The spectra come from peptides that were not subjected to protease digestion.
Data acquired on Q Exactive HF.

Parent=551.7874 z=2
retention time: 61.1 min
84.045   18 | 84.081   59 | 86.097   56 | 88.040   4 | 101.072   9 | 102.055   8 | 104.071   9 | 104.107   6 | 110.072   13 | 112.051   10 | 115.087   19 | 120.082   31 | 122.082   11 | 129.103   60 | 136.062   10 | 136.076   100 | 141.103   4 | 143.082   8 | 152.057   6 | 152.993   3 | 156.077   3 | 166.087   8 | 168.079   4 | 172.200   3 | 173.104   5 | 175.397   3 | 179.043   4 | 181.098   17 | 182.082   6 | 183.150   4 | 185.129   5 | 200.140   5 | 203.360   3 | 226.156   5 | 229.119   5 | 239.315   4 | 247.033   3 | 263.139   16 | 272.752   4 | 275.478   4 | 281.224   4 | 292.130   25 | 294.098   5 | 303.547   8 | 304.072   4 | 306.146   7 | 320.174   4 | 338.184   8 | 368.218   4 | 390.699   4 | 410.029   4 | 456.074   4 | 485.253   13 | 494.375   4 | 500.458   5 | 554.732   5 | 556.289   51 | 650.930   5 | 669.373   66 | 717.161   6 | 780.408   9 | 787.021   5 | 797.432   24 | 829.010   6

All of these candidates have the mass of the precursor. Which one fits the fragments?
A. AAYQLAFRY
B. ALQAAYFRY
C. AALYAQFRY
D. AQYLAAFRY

Answer: A
Tally of matched b and y ions: 8 for A, 4 for B, 4 for C and 4 for D.

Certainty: 99%
Ions assigned: 136.076 is Y immonium, 669.373 is y5, 86.097 is L/I immonium, 556.289 is y4, 120.082 is F immonium, 292.130 is internal-YQ, 797.432 is y6, 115.087 is a2, 84.045 is Q-NH3 immonium, 485.253 is y3, 780.408 is y6-NH3, 101.072 is Q immonium, 143.082 is b2, 338.184 is y2, 306.146 is b3, 182.082 is y1, 185.129 is internal-LA, 320.174 is y2-H2O